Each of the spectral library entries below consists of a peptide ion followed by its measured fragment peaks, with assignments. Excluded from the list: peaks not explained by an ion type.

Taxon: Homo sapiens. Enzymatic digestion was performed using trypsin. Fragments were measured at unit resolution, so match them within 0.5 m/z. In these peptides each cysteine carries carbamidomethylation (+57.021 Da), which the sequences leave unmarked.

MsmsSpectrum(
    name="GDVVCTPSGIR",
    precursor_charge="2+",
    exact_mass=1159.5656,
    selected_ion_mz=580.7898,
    x=[174.99, 244.15, 272.06, 343.16, 345.25, 371.10, 372.06, 432.18, 445.36, 494.89, 529.36, 530.36, 531.26, 571.58, 630.37, 631.41, 632.25, 633.27, 772.47, 790.38, 791.38, 816.42, 889.47, 890.44, 968.43, 986.50, 987.49],
    h=[31, 30, 211, 123, 32, 278, 24, 43, 254, 106, 343, 125, 199, 651, 379, 105, 165, 34, 48, 999, 286, 37, 195, 80, 15, 60, 24],
    assignment=["y1", "a3", "b3", "a4", "y3", "b4", "b4 M+1", "y4", "y8^2", "y9^2", "y5", "y5 M+1", "b5", "precursor-H2O^2", "y6", "y6 M+1", "b6", "b6 M+1", "y7-H2O", "y7", "y7 M+1", "b8", "y8", "y8 M+1", "b10-H2O", "b10", "b10 M+1"]
)
P(correct): 0.99